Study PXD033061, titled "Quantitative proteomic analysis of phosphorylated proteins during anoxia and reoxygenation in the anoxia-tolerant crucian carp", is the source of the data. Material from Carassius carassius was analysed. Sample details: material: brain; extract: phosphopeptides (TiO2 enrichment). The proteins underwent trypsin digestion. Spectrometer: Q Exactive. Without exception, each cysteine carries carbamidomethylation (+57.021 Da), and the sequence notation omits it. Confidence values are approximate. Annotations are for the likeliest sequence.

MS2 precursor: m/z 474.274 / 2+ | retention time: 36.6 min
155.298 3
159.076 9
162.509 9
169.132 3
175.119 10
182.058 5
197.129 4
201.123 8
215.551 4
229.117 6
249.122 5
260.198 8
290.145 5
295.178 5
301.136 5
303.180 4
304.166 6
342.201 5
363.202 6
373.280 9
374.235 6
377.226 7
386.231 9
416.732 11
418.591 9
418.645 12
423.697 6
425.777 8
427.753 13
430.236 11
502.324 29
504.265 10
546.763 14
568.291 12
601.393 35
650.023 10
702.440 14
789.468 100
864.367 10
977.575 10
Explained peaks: [(260.198, "y_2 +IK"), (373.280, "y_3 +L"), (502.324, "y_4 +E"), (601.393, "y_5 +V"), (702.440, "y_6 +T"), (789.468, "y_7 +S"), (159.076, "b_2 +GT"), (386.231, "y_7-H2O^2"), (201.123, "internal-TV"), (229.117, "internal-VE"), (342.201, "internal-VEL")]
Proposed sequence: GTSTVELIK
Estimated confidence: 99%
Competing matches: none found
Molecular formula: C41H74N10O15
Explained intensity: 51%
Bonds covered: 6 of 8
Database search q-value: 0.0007
Stretches of unproven order: G1-T2, I8-K9